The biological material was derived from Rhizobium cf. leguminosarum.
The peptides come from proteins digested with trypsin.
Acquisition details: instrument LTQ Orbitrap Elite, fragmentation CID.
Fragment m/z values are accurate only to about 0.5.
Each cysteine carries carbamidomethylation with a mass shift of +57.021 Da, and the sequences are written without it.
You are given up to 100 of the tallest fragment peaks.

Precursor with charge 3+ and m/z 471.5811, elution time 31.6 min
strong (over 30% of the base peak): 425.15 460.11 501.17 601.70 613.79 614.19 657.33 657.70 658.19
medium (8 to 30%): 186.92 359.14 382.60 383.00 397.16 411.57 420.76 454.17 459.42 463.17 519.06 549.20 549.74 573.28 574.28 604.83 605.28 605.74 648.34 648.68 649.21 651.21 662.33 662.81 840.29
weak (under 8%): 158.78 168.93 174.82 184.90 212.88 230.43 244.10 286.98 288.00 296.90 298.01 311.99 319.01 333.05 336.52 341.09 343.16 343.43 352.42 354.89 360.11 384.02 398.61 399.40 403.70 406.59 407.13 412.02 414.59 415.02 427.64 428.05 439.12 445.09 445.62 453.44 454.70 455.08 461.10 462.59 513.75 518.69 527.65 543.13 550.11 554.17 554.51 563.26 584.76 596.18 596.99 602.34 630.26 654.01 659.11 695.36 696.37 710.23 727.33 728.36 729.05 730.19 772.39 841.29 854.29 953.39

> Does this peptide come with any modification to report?
No.

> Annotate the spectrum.
y3 +AIR	359.14
y4 +T	460.11
y5 +L	573.28
y10²⁺	549.20
y11²⁺ +E	613.79
y12²⁺ +S	657.33
b2 +VS	186.92
b8	840.29
b8²⁺	420.76
b9 +L	953.39
y11-H2O²⁺	604.83
y12-H2O²⁺	648.34
b8-H2O²⁺	411.57
y3 isotope	360.11
y4 isotope	461.10
y5 isotope	574.28
b8 isotope	841.29

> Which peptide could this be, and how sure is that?
  VSEAHQGMLTAIR (very high)

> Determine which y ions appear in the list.
y3, y4, y5, y10, y11 and y12.

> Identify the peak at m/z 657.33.
The peak at m/z 657.33 is y12²⁺: the last 12 residues (SEAHQGMLTAIR), charge 2+.

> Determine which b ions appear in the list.
b2, b8 and b9.